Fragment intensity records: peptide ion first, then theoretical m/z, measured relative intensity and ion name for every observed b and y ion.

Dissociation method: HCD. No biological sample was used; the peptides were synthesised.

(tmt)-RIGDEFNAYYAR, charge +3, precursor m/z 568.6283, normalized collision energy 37
175.119 89 y1
193.639 10 b1^2+
246.156 9 y2
336.206 100 b4^2+
400.727 28 b5^2+
409.219 24 y3
474.261 9 b6^2+
531.282 59 b7^2+
566.801 47 b8^2+
572.283 35 y4
643.320 34 y5
648.333 23 b9^2+
671.404 6 b4
757.363 30 y6
800.446 6 b5
904.431 22 y7
1033.474 30 y8
1132.595 14 b8

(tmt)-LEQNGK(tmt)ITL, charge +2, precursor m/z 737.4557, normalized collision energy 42
132.102 1 y1
233.150 5 y2
343.254 100 b1
472.297 99 b2
564.843 94 b6^2+
600.355 44 b3
621.385 21 b7^2+
671.908 8 b8^2+
703.492 13 y4
714.398 35 b4
760.513 30 y5
771.420 32 b5
874.556 19 y6
1002.615 12 y7
1128.678 2 b6
1131.657 16 y8

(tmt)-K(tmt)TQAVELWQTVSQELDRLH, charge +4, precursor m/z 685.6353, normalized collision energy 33
156.077 14 y1
213.135 2 y3^2+
269.161 2 y2
327.190 1 y5^2+
391.711 1 y6^2+
408.771 2 b3^2+
425.262 6 y3
444.289 3 b4^2+
455.741 1 y7^2+
493.824 7 b5^2+
499.257 8 y8^2+
540.289 8 y4
548.791 3 y9^2+
558.345 39 b6^2+
599.315 3 y10^2+
614.887 100 b7^2+
653.373 13 y5
663.344 1 y11^2+
707.927 40 b8^2+
771.956 26 b9^2+
782.416 16 y6
822.480 16 b10^2+
824.460 12 b17^3+
862.155 5 b18^3+
872.014 2 b11^2+
910.474 10 y7
915.530 2 b12^2+
986.640 1 b5
997.506 39 y8
1096.575 7 y9
1115.682 1 b6
1197.622 7 y10
1228.767 2 b7
1325.681 1 y11
1414.846 1 b8

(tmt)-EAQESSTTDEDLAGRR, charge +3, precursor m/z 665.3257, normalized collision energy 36
166.114 1 y2^2+
175.119 28 y1
194.624 3 y3^2+
230.143 6 y4^2+
286.685 100 y5^2+
331.220 6 y2
344.198 17 y6^2+
359.213 13 b1
388.242 4 y3
408.720 62 y7^2+
430.250 13 b2
459.279 8 y4
466.233 5 y8^2+
516.757 5 y9^2+
558.308 24 b3
567.281 5 y10^2+
572.363 10 y5
610.797 3 y11^2+
654.313 15 y12^2+
687.351 33 b4
718.834 2 y13^2+
774.383 20 b5
782.864 3 y14^2+
816.432 8 y7
818.382 15 y15^2+
861.415 14 b6
910.429 16 b15^2+
931.459 4 y8
962.463 7 b7
1032.507 3 y9
1063.510 3 b8
1133.555 2 y10
1178.537 22 b9
1307.619 4 y12
1422.607 16 b11

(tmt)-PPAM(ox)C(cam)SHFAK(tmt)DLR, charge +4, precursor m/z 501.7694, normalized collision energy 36
175.119 27 y1
288.203 100 y2
327.223 8 b1
372.556 5 y7^3+
380.748 1 y4^2+
401.566 2 y8^3+
403.230 2 y3
416.266 9 y5^2+
454.910 2 y9^3+
489.800 29 y6^2+
495.313 37 b3
513.739 2 b7^2+
534.616 1 b10^3+
558.330 21 y7^2+
572.958 15 b11^3+
601.846 17 y8^2+
610.653 1 b12^3+
642.348 9 b4
681.861 12 y9^2+
755.379 2 y10^2+
802.379 2 b5
831.525 1 y5
839.424 3 y12^2+
889.411 4 b6
915.476 5 b12^2+
978.593 1 y6

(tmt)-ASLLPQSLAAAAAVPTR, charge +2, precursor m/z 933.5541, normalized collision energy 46
175.119 19 y1
276.167 1 y2
301.207 36 b1
373.219 18 y3
388.239 100 b2
414.240 2 y9^2+
472.288 4 y4
501.323 47 b3
543.325 3 y5
614.407 37 b4
685.399 2 y7
756.436 3 y8
827.473 4 y9
839.519 3 b6
926.551 3 b7
940.557 2 y10
1027.589 3 y11
1155.648 1 y12
1252.701 9 y13
1365.785 1 y14

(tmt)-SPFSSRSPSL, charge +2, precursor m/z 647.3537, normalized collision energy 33
219.134 4 y2
316.187 33 y3
317.202 100 b1
403.219 12 y4
446.248 47 b6^2+
489.256 7 y9^2+
489.764 40 b7^2+
538.290 3 b8^2+
561.323 10 b3
581.806 18 b9^2+
646.352 4 y6
648.355 34 b4
733.384 7 y7
735.387 6 b5
880.452 4 y8
891.489 2 b6
977.505 72 y9
978.521 33 b7

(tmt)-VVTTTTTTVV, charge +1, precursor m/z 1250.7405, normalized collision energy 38
329.239 100 b1
428.307 70 b2
529.355 37 b3
630.402 34 b4
731.450 23 b5
832.498 14 b6
933.545 12 b7

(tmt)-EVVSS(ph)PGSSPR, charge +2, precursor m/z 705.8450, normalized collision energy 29
175.119 6 y1
272.172 20 y2
359.213 21 b1
446.236 5 y4
458.281 12 b2
503.257 1 y5
557.350 11 b3
600.310 100 y6
644.382 3 b4
854.340 2 y8
953.409 2 y9
965.454 1 b7
1052.486 2 b8

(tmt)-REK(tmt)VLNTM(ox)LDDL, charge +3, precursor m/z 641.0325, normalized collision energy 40
132.102 40 y1
193.639 4 b1^2+
247.129 32 y2
386.271 13 b1
436.790 10 b3^2+
486.324 22 b4^2+
515.314 7 b2
542.866 30 b5^2+
599.887 100 b6^2+
650.411 65 b7^2+
723.929 13 b8^2+